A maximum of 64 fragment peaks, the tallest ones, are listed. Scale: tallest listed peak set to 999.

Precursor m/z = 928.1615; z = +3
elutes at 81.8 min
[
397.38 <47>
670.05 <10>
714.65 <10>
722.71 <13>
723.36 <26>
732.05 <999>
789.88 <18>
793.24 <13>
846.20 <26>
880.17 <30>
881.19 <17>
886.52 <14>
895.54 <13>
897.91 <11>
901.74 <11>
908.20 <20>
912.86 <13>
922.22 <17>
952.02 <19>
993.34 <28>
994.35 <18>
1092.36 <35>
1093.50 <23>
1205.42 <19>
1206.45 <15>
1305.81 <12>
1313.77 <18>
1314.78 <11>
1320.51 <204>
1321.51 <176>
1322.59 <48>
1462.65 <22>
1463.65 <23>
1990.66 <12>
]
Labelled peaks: 732.05 = y(11)^2+; 1320.51 = b(10); 1321.51 = b(10) 13C; 397.38 = y(4)^2+; 1092.36 = b(8); 880.17 = b(6); 993.34 = b(7); 846.20 = y(13)^2+; 1093.50 = b(8) 13C; 1463.65 = y(11) 13C; 1462.65 = y(11); 994.35 = b(7) 13C; 881.19 = b(6) 13C; 793.24 = y(4)
Matches: {"[TMT6plex]-EASFSELVLDPGTSVIDTC[Carbamidomethyl]RK[TMT6plex]": "probable"}
Mods: a TMT 6/10/11-plex tag on the N-terminus, carbamidomethylation on C19 and a TMT 6/10/11-plex tag on K21
Calculated monoisotopic mass: 2781.4624 Da
Cleavages seen: 5 of 20
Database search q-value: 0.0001
Protein: Tyrosine--tRNA ligase, mitochondrial (Yars2, Q8BYL4)
Residues: 390-410
Protein's organism: Mus musculus
Stretches of unproven order: E1-E6, L9-D10, P11-D17, T18-K21

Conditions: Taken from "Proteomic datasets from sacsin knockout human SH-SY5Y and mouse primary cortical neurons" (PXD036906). The sample was sourced from Mus musculus. Proteins were cut into peptides with trypsin. For these spectra the fragmentation method was CID. MS2 resolution: low (0.5 m/z tolerance).